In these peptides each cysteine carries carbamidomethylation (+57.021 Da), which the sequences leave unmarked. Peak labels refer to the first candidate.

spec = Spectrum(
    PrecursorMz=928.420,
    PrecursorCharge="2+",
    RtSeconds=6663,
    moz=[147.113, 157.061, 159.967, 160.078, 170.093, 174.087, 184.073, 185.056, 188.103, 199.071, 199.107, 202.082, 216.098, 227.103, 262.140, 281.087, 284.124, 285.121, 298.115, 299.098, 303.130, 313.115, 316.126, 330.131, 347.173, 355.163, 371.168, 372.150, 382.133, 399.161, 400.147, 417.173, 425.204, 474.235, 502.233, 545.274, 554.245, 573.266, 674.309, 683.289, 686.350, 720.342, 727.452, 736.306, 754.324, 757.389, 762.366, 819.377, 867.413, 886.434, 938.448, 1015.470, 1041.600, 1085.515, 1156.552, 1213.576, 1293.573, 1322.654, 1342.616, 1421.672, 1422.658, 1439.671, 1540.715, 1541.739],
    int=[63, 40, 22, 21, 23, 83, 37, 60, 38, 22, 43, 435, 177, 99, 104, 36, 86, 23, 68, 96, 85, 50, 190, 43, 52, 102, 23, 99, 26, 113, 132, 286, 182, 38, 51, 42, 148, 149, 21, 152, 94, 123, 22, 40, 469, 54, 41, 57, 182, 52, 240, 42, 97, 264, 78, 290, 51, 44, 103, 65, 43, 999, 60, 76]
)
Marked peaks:
ion	m/z
y1 +K	147.113
y2 +D	262.140
y3 +Y	425.204
y4 +E	554.245
y5 +E	683.289
y6 +A	754.324
y7 +I	867.413
y8 +A	938.448
y9 +F	1085.515
y10 +A	1156.552
y11 +G	1213.576
y12 +E	1342.616
y13 +P	1439.671
y13++	720.342
y14 +T	1540.715
b2 +NS	202.082
b3 +N	316.126
b4 +T	417.173
y13-H2O	1421.672
y15-NH3++	819.377
b2-H2O	184.073
b2-NH3	185.056
b3-H2O	298.115
b3-NH3	299.098
b4-H2O	399.161
b4-NH3	400.147
a2	174.087
int. NT-CO	188.103
int. TP	199.107
int. NT	216.098
int. PE	227.103
int. PEG	284.124
int. SNT-H2O	285.121
int. SNT	303.130
int. AEE	330.131
int. GAFA	347.173
int. PEGA	355.163
int. PEGAF	502.233
int. PEGAFA	573.266
Putative peptide: NSNTPEGAFAIAEEYDK
Posterior probability: 99%
Modifications: none | Calculated monoisotopic mass: 1854.8272 Da | Share of listed intensity explained: 84% | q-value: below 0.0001 | Precursor neutral mass: 1854.825 Da

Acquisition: The sample: organism: Bdellovibrio bacteriovorus; material: cells; extract: whole cell extract; method: Q Exactive, HCD, 120 min gradient. Enzyme used for proteolysis: trypsin. Note that fragmentation was by HCD.